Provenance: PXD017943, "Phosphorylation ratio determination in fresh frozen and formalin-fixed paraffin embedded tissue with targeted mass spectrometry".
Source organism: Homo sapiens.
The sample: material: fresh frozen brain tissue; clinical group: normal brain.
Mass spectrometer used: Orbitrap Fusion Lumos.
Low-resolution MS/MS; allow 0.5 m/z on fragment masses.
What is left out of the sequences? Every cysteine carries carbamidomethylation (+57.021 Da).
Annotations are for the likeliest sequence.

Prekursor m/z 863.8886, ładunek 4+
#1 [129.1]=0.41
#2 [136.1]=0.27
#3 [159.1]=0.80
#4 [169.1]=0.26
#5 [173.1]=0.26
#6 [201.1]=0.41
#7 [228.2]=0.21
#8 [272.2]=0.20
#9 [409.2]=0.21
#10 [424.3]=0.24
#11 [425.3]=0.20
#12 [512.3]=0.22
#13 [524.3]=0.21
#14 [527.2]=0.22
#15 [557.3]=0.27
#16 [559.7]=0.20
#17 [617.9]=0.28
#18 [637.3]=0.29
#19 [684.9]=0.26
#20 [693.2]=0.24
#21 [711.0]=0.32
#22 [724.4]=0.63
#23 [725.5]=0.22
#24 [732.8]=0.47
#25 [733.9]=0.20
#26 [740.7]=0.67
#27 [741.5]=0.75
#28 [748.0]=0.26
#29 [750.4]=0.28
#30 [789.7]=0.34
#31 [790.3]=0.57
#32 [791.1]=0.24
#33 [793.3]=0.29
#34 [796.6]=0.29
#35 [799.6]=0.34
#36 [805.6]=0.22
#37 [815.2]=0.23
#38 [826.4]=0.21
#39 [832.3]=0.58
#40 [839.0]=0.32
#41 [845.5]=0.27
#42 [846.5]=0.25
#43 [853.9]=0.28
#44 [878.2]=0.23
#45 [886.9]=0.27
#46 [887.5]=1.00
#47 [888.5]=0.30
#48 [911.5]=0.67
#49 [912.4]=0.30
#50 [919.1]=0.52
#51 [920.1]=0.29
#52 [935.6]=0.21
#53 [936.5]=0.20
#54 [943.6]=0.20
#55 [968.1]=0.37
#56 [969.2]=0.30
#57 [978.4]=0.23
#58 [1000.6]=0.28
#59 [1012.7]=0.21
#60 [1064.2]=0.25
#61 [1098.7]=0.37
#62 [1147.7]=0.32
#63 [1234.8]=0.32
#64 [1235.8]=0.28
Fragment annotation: [(272.2, "y2"), (557.3, "y4"), (740.7, "y17(3+)"), (978.4, "y24(3+)"), (228.2, "b2"), (424.3, "b4"), (935.6, "b9"), (1234.8, "b12"), (617.9, "b12(2+)"), (711.0, "b13(2+)"), (684.9, "y11-H3PO4(2+)"), (741.5, "y12-H3PO4(2+)"), (911.5, "y15-H3PO4(2+)"), (968.1, "y16-H3PO4(2+)"), (790.3, "y12(2+) or y13-H3PO4(2+)"), (159.1, "Imm-W"), (1235.8, "b12+i")]
Peptide: KVPVPEGLDLDAWINEPLS(ph)DS(ph)ESEDERPR
Match confidence: fair
Also possible: KVPVPEGLDLDAWINEPLS(ph)DSES(ph)EDERPR (speculative); KVPVPEGLDLDAWINEPLSDS(ph)ES(ph)EDERPR (speculative)
Protein: AP-3 complex subunit delta-1 (AP3D1, O14617)
Residues: 614-642
Organism: Homo sapiens